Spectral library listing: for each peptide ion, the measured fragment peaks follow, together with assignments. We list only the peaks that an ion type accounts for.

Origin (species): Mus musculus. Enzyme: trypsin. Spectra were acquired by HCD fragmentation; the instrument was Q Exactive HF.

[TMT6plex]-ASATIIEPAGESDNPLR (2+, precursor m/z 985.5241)
175.12 65 y1
211.14 9 internal-PL
230.17 100 whole tag
273.21 24 a1
301.21 28 b1
368.23 27 y3-17
385.26 12 y3
388.24 25 b2
459.28 33 b3
482.27 13 y4-17
499.30 70 y4
532.33 9 a4
560.32 61 b4
645.41 14 a5
673.41 42 b5
701.36 25 y6
786.49 15 b6
887.42 8 y8
915.53 28 b7
1055.51 41 y10
Confidence: near certain, 99%

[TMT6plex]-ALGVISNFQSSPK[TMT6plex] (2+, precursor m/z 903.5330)
120.08 6 immonium F
230.17 100 whole tag
273.21 30 a1
301.21 39 b1
376.28 21 y1
386.30 6 a2
414.29 21 b2
471.31 46 b3
473.33 63 y2
542.39 12 a4
560.36 12 y3
570.38 41 b4
647.39 7 y4
683.46 15 b5
884.54 6 b7
Confidence: near certain, 99%

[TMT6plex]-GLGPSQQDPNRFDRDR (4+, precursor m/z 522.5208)
120.08 9 immonium F
155.08 2 internal-GP
157.10 3 internal-PS-28
157.11 3 y1-18
158.09 5 y1-17
167.08 4 internal-PS-18
175.12 43 y1
185.09 1 internal-PS
212.10 6 internal-PN
216.10 2 internal-SQ
223.63 5 y3(2+)
230.17 24 whole tag
259.20 4 a1
272.14 4 y2-18
273.12 4 y2-17
287.19 25 b1
290.15 5 y2
359.18 5 y8(3+)
359.52 6 y8(3+)+i
368.20 4 internal-PNR
372.28 24 a2
400.28 32 b2
428.24 3 y3-18
429.22 1 y3-17
429.30 7 a3
457.30 100 b3
481.23 1 y7-17(2+)
529.27 5 y8-18(2+)
529.76 6 y8-17(2+)
530.26 7 y8-17(2+)+i
544.25 3 y4-17
613.39 6 a5
623.37 4 b5-18
630.30 12 internal-PNRFD
641.38 6 b5
741.45 1 a6
769.44 1 b6
Confidence: near certain, 99%

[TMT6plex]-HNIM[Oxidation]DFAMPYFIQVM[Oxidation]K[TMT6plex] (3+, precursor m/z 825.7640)
120.08 55 immonium F
136.08 15 immonium Y
230.17 57 whole tag
241.14 8 b2(2+)
297.68 20 b3(2+)
339.23 9 a1
367.23 25 b1
371.20 24 b4(2+)
376.28 40 y1
389.22 5 internal-FIQ
392.16 9 internal-MPY
408.19 39 internal-PYF
410.14 4 internal-M[Oxidation]DF
419.71 2 b5-18(2+)
420.20 3 b5-17(2+)
428.71 100 b5(2+)
453.28 8 a2
459.31 77 y2-64
481.27 45 b2
502.25 25 b6(2+)
521.28 5 internal-PYFI
523.31 27 y2
528.76 3 b7-18(2+)
537.77 22 b7(2+)
558.38 54 y3-64
566.36 21 a3
594.36 41 b3
622.38 20 y3
649.33 3 internal-PYFIQ
677.39 7 b4-64
686.44 41 y4-64
733.41 3 y4-17
741.39 7 b4
750.44 14 y4
792.42 39 b5-64
799.52 20 y5-64
856.42 27 b5
863.52 5 y5
939.49 21 b6-64
946.59 10 y6-64
975.49 4 a6
1003.49 12 b6
1010.53 29 b7-64
1046.53 4 a7
1074.52 22 b7
1109.66 3 y7-64
1141.57 11 b8-64
1177.57 3 a8
1205.56 13 b8
1206.71 8 y8-64
1207.71 9 y8-64+i
Confidence: near certain, 99%

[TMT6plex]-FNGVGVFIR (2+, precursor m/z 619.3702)
120.08 66 immonium F
158.09 23 y1-17
175.12 73 y1
230.17 100 whole tag
271.18 6 y2-17
349.24 11 a1
491.28 6 b2
548.30 13 b3
647.37 13 b4
704.39 58 b5
747.45 7 y7
775.47 9 a6
803.46 39 b6
861.50 8 y8
Confidence: near certain, 99%

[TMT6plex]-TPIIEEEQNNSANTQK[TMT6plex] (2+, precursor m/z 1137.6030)
183.15 16 internal-PI-28
211.14 16 internal-PI
216.10 2 internal-NT
230.17 100 whole tag
241.08 1 internal-EE-18
243.13 3 internal-IE
259.09 2 internal-EE
303.22 30 a1
324.23 4 internal-PII
331.22 42 b1
372.18 3 internal-IEE
376.28 27 y1
428.27 2 b2
453.27 4 internal-PIIE
487.31 4 y2-17
504.33 12 y2
513.36 12 a3
541.35 22 b3
582.31 2 internal-PIIEE
587.37 3 y3-18
605.38 15 y3
626.44 3 a4
654.44 10 b4
702.40 4 y4-17
711.35 2 internal-PIIEEE
719.42 12 y4
755.49 2 a5
783.48 9 b5
790.46 9 y5
877.49 6 y6
912.52 5 b6
974.51 1 y7-17
991.54 3 y7
1041.56 3 b7
1088.55 1 y8-17
1089.56 1 y8-17+i
1105.58 4 y8
1106.58 4 y8+i
1169.62 2 b8
1345.67 1 y10-17
1474.70 1 y11-17
Confidence: near certain, 99%